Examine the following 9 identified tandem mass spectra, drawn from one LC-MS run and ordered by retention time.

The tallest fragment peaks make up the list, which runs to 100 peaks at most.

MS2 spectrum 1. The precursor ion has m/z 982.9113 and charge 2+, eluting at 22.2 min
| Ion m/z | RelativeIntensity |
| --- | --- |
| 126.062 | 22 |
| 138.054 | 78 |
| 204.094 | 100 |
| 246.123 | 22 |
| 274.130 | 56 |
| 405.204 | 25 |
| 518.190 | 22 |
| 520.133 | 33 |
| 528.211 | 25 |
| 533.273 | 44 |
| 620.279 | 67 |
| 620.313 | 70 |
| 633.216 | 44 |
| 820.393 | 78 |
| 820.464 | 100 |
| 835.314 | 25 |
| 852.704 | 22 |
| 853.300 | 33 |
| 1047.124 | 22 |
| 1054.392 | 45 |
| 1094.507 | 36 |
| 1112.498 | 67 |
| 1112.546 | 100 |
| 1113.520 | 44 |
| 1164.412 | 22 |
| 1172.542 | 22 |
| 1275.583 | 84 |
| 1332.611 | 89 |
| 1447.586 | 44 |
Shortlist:
* LC[+57.0215]DEDGYEYSLSQTER [0.90]
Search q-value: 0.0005
Identified fragments: y11 1332.61 | y10 1275.58 | y4 533.27 | b5 633.22 | y9-H2O 1094.51 | int C[+57.0215]DED 520.13 | b7 853.30 | y3 405.20 | b4 518.19 | a2 246.12

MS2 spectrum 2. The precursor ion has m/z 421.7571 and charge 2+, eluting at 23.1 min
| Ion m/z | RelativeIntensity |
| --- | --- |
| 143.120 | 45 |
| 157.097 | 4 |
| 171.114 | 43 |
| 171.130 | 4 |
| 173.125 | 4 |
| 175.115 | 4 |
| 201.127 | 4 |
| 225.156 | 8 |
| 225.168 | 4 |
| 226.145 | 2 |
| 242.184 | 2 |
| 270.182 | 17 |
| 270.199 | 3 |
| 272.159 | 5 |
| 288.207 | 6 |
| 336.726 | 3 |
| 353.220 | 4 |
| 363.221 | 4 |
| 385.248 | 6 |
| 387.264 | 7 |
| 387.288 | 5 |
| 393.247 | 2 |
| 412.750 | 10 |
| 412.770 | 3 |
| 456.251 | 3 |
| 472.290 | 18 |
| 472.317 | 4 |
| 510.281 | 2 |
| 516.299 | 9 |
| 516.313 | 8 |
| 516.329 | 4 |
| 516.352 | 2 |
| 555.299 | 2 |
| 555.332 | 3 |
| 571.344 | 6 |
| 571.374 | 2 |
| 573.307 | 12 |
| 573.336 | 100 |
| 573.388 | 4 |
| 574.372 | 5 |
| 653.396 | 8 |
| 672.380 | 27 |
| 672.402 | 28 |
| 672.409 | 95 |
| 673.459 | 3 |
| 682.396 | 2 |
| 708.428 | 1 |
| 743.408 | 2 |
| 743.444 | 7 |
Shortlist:
* GLVGEVIR [0.99]
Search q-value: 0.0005
Protein match: Nucleoside diphosphate kinase (T265_01682, A0A075A1Y7)
Identified fragments: y5 573.34 | a2 143.12 | b2 171.11 | y6 672.40 | b3 270.18 | precursor-H2O^2 412.75 | y4 516.31 | y3 387.26 | y2 288.21 | int VG 157.10 | y5-H2O 555.33 | b5 456.25 | a3 242.18 | y7^2 393.25

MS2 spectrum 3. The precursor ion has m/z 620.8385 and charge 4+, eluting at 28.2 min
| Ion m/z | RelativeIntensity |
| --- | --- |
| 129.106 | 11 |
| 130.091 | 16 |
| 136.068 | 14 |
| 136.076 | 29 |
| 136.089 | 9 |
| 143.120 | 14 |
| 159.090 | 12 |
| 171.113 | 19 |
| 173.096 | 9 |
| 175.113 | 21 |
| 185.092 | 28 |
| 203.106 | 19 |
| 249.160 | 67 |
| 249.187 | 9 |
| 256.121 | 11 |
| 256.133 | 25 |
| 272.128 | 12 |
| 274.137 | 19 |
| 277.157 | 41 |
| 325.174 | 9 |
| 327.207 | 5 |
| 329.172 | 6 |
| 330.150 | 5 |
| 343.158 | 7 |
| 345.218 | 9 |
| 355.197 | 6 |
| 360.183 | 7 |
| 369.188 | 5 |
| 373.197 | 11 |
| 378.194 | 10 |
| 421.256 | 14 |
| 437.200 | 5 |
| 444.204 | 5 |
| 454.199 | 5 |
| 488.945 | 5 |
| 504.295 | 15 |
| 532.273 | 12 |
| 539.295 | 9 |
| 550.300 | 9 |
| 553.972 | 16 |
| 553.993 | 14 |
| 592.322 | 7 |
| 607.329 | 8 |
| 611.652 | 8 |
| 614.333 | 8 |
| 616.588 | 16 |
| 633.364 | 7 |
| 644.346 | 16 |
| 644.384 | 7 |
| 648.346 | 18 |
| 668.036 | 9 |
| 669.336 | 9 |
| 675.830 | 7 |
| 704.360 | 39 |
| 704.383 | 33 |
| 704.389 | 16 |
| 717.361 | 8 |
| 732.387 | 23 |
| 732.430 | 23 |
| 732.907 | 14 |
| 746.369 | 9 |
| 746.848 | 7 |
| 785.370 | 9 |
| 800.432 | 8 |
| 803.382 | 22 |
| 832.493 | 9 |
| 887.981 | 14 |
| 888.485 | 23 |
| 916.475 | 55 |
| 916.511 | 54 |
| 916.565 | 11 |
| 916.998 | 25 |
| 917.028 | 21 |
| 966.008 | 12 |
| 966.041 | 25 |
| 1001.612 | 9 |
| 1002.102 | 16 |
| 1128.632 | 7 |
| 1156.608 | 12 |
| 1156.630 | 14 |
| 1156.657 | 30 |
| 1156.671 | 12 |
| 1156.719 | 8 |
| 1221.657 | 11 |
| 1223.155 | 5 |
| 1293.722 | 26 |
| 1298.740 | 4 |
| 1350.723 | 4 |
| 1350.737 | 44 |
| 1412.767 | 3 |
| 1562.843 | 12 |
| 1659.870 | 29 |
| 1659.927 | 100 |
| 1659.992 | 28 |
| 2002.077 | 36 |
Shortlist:
* LYTTAVGDPVLGHPNLKPADVFR [0.99]
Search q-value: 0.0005
Identified fragments: y15 1659.93 | a2 249.16 | y17^2 916.51 | b2 277.16 | y19 2002.08 | y6 704.38 | y10 1156.66 | imm. Y 136.08 | y11 1293.72 | y18^2 966.04 | y16^2 iso1 888.49 | b8-H2O 803.38 | y15^3 553.97 | y18^3 644.35 | precursor-NH3^4 616.59 | int PVLGH 504.30 | y3 421.26 | y16^2 887.98 | b5-H2O 532.27 | y19^3 668.04 | y5 607.33 | y16^3 592.32 | int YTTA 437.20 | y12 1350.72

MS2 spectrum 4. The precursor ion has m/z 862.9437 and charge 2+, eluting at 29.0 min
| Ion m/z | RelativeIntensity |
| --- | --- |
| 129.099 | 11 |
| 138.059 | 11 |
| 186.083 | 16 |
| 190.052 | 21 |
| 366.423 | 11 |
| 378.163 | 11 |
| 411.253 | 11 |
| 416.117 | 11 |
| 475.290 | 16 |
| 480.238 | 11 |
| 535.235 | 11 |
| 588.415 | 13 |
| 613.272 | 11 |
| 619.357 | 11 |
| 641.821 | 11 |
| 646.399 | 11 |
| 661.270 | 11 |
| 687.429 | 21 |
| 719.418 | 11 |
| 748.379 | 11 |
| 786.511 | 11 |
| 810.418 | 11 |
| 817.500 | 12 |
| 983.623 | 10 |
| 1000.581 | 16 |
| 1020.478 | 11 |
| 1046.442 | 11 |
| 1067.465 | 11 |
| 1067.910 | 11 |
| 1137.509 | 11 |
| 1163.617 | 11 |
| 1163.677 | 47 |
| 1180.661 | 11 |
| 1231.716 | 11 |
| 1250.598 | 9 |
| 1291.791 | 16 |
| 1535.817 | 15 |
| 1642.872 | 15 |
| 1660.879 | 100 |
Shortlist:
* [+42.0106]-M[+15.9949]DEKYDVVVLGTGLK [0.90]
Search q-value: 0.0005
Protein match: GDP dissociation inhibitor (X801_06348, A0A1S8WTQ2)
Identified fragments: y11 1163.68 | b1 190.05 | y7 687.43 | y5 475.29 | y14 1535.82 | int YDV 378.16 | b3-H2O 416.12 | y8 786.51 | b9 1137.51 | b10 1250.60

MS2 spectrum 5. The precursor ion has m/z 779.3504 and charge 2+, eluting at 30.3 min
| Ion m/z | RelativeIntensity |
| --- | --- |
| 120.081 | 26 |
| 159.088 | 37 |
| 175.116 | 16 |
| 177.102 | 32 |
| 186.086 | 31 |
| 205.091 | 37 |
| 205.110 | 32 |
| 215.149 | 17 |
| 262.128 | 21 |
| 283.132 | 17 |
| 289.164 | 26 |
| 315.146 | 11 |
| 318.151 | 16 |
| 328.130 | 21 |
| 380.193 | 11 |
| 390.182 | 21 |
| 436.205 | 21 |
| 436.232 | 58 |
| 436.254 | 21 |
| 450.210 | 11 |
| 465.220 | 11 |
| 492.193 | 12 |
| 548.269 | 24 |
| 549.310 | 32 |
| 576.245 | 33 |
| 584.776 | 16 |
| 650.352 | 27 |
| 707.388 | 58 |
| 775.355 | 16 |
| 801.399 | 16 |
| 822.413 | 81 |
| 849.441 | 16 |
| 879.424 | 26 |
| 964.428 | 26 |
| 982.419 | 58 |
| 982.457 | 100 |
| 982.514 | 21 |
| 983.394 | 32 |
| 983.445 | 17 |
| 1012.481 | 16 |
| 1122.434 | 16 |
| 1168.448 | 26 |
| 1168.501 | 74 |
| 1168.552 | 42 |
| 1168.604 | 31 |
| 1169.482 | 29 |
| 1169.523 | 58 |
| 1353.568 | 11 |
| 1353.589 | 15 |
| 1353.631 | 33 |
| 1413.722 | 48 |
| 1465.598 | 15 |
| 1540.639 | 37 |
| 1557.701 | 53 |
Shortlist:
* GFGQWC[+57.0215]DGTIFNR [0.99]
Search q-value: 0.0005
Protein match: UPF0506 domain-containing protein (T265_07367, A0A074ZD08)
Identified fragments: y8 982.46 | y7 822.41 | y9 1168.50 | y6 707.39 | y3 436.23 | precursor 1557.70 | y9-NH3^2 576.25 | y4 549.31 | a2 177.10 | y5 650.35 | y8-H2O 964.43 | imm. F 120.08 | y2 289.16 | b4 390.18 | y9^2 584.78 | y1 175.12 | y11 1353.59

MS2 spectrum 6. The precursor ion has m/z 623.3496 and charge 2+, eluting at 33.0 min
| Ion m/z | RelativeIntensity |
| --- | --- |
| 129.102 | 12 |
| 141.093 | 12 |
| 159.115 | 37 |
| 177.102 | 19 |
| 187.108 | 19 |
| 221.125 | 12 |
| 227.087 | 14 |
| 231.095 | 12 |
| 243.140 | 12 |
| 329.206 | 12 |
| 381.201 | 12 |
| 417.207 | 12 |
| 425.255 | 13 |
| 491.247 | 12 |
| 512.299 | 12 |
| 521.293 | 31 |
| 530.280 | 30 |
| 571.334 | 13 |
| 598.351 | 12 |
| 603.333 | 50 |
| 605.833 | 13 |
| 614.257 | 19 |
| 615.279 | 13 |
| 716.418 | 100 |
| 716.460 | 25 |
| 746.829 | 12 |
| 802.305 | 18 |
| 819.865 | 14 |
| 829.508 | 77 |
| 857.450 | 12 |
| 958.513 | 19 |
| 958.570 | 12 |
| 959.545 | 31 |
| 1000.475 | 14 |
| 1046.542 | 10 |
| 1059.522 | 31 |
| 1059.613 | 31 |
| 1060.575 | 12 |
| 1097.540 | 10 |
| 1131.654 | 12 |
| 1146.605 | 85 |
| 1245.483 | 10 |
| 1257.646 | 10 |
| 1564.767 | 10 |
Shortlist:
* VSTEILDLLDK [0.99]
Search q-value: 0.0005
Identified fragments: y6 716.42 | y10 1146.61 | y7 829.51 | y5 603.33 | a2 159.12 | y9-H2O^2 521.29 | y9 1059.61 | b5 530.28 | b2 187.11 | y1-H2O 129.10

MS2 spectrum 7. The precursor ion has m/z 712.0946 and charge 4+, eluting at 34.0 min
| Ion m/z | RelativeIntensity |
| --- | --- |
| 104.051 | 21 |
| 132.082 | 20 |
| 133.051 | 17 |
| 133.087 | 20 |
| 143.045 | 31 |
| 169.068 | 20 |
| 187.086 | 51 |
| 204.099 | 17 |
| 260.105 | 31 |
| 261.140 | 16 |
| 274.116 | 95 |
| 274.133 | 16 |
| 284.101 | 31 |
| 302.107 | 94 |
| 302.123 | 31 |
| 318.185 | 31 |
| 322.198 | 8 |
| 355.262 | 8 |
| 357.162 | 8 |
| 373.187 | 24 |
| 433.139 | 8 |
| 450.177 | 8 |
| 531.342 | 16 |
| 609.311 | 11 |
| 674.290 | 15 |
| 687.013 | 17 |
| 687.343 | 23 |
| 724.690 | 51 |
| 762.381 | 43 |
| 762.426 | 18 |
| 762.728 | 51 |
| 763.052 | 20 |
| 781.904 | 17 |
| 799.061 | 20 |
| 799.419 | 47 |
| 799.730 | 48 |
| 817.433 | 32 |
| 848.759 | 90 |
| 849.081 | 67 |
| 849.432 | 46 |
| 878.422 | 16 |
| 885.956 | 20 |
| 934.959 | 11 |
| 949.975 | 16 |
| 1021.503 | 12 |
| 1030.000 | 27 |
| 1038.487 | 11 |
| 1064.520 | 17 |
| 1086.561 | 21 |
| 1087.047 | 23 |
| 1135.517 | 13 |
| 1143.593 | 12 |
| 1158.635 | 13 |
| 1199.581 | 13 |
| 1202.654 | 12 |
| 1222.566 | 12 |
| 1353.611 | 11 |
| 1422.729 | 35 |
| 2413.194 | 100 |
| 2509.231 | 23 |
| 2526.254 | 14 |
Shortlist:
* DWMQLLC[+57.0215]QHAYC[+57.0215]ERPDVILVGNK [0.90]
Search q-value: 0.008
Identified fragments: y20 2413.19 | a2 274.12 | y21^3 848.76 | y18^3 724.69 | y19^3 762.38 | y14^2 817.43 | b2-H2O 284.10 | y17^2 1030.00 | y17^3 iso1 687.34 | imm. M 104.05 | y15^2 885.96 | y17^3 687.01 | y13^2 781.90 | y16^2 949.98 | b5 674.29 | y21-H2O 2526.25

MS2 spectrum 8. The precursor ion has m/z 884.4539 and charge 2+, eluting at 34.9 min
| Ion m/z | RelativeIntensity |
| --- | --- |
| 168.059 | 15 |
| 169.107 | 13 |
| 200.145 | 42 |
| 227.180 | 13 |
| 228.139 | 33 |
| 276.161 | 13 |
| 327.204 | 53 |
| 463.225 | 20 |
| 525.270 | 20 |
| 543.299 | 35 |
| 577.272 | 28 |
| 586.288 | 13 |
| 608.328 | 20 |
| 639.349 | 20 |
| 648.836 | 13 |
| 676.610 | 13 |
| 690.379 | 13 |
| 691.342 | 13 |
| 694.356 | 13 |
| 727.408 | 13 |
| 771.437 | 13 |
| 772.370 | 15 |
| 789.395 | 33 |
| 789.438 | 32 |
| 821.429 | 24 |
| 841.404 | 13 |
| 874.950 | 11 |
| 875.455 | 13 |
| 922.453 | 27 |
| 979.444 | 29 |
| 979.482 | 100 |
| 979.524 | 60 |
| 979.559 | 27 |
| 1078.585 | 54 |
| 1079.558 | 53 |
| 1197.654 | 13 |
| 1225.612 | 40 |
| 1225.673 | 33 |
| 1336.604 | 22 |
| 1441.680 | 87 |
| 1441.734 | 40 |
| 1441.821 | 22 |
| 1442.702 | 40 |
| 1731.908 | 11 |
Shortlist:
* NLVSEFVGTNVNAFTR [0.90]
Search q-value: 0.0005
Protein match: C2 domain-containing protein (T265_09507, A0A074Z5I2)
Identified fragments: y9 979.48 | y13 1441.68 | y10 1078.59 | b3 327.20 | y11 1225.61 | b7 789.40 | b2 228.14 | y8 922.45 | y7 821.43 | b5-H2O 525.27 | b7-NH3 772.37 | y2 276.16 | precursor-H2O^2 875.46

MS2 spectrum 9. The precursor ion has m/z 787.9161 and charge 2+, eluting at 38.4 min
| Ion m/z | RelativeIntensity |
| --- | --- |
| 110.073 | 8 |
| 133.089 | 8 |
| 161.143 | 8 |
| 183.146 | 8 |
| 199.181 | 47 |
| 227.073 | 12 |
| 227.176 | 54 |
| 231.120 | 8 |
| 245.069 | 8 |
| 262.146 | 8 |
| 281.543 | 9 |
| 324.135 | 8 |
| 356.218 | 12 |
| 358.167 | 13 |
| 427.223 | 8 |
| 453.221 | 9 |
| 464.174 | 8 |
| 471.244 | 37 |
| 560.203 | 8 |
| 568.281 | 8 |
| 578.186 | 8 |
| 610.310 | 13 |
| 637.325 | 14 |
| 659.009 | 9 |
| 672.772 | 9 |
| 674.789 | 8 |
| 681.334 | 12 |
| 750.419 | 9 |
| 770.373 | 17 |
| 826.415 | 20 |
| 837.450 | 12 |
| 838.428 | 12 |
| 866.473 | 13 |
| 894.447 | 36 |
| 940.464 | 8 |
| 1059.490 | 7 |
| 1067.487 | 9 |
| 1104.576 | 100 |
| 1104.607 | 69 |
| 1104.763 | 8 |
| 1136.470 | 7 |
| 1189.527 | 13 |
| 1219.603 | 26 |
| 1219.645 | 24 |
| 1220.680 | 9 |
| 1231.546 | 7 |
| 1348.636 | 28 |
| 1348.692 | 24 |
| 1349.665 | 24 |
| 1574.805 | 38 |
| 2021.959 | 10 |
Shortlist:
* LLEDPLGSLDLFDK [0.90]
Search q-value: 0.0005
Identified fragments: y10 1104.61 | b2 227.18 | a2 199.18 | b4 471.24 | y8 894.45 | y11 1219.60 | y5 637.33 | y11^2 610.31 | b3 356.22 | y7 837.45

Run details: Organism of origin: Opisthorchis viverrini. The study characterises the proteome of the larger extracellular vesicles (microvesicles pelleting at 15,000 g) released by the liver fluke Opisthorchis viverrini. Vesicles were split into surface-exposed peptides, luminal cargo and membrane-associated proteins, and each fraction was analysed by LC-MS/MS. Conditions of this sample: material: extracellular vesicles pelleting at 15,000 g (microvesicles); extract: EV cargo (luminal) proteins. Cleavage enzyme: trypsin. The instrument used was TripleTOF 6600.